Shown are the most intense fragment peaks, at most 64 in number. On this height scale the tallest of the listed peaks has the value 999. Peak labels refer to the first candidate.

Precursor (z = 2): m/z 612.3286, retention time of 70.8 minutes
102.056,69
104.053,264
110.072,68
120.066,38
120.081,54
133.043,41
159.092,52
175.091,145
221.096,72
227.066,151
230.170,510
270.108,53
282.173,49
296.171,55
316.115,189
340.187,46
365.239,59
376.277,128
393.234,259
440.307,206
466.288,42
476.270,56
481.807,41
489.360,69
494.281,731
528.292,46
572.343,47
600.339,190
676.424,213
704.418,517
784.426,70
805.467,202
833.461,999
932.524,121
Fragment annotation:
221.096,y2 +MA
393.234,b1 +[TMT6plex]-Y
494.281,b2 +T
704.418,b4 +PL
833.461,b5 +E
932.524,b6 +V
476.270,b2-H2O
365.239,a1
466.288,a2
676.424,a4
805.467,a5
340.187,PLE internal
102.056,immonium E
104.053,immonium M
230.170,intact tag
Proposed peptide: [TMT6plex]-YTPLEVAMA
Confidence in the match: 0.99
Mods: a TMT 6/10/11-plex tag on the N-terminus
Mass error: -3.6 ppm
Source protein: Fructose-bisphosphate aldolase B (aldob, Q8JH71)
Position in protein: 244-252
Protein's organism: Danio rerio
Observed mass: 1222.643 Da
Peptide ends: one end was not made by the enzyme

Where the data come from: Organism of origin: Danio rerio. The sample: material: liver; time: 21 days exposure. Proteolysis was carried out with trypsin. Instrument | Q Exactive.